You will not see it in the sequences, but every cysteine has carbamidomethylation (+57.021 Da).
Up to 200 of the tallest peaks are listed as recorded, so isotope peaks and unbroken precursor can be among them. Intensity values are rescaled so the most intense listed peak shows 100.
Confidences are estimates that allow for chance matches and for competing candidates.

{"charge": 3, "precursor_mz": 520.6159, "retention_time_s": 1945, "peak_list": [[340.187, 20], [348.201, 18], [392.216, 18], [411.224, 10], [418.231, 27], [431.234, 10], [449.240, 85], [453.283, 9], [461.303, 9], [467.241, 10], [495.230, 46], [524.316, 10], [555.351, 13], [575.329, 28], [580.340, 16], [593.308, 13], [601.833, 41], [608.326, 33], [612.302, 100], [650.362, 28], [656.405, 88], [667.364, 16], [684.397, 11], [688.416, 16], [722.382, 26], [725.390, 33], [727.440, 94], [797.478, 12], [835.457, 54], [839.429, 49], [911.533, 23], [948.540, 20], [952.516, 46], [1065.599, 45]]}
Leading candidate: IM(ox)PHLLNLYGSSAK (confidence 0.99)
Modifications: oxidation on M2
Theoretical neutral mass: 1558.8177 Da
Bond coverage: 9 of 13
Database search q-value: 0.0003
Taxon: Arabidopsis thaliana
Observed mass: 1558.826 Da
Order not fixed by the main ion series: I1-M2, S11-K14
Fragment annotation: 392.216 -> y4, 418.231 -> b7²⁺, 449.240 -> y5, 575.329 -> int PHLLN, 601.833 -> y11²⁺, 608.326 -> b5, 612.302 -> y6, 650.362 -> y12²⁺, 688.416 -> int PHLLNL, 725.390 -> y7, 835.457 -> b7, 839.429 -> y8, 948.540 -> b8, 952.516 -> y9, 1065.599 -> y10

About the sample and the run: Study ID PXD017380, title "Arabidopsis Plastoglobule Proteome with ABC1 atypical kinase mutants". Organism: Arabidopsis thaliana. Experimental condition: strain: Col-0; time: 2.5 weeks growth; medium: soil, 16 hour photoperiod. Proteins were proteolysed with trypsin. The instrument in this experiment was Q Exactive.